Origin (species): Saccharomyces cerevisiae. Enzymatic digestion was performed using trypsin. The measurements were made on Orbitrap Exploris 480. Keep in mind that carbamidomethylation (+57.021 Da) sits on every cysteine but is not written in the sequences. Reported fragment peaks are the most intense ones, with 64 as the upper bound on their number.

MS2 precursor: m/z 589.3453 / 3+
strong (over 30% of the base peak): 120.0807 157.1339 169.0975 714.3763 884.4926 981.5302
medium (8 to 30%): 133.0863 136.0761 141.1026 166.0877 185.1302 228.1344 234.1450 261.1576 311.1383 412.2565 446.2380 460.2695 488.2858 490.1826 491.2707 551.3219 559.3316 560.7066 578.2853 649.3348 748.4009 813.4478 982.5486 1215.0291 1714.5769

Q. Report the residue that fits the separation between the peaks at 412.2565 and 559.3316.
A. Gap: 147.0751 | Match: phenylalanine (F) | Residue mass: 147.0684

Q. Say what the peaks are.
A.
234.1450,y2
551.3219,y5
714.3763,y6
813.4478,y7
884.4926,y8
981.5302,y9
491.2707,y9++
185.1302,b2
412.2565,b5
559.3316,b6
157.1339,a2
141.1026,int. PA-CO
169.0975,int. PA
228.1344,int. GAV
311.1383,int. YF
649.3348,int. PAVYFA
120.0807,imm(F)
136.0761,imm(Y)

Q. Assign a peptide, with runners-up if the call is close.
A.
1) AIGAVFILPAVYFAVSK - confident

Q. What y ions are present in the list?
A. y2, y5, y6, y7, y8 and y9.

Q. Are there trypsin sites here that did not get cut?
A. Missed sites: 0.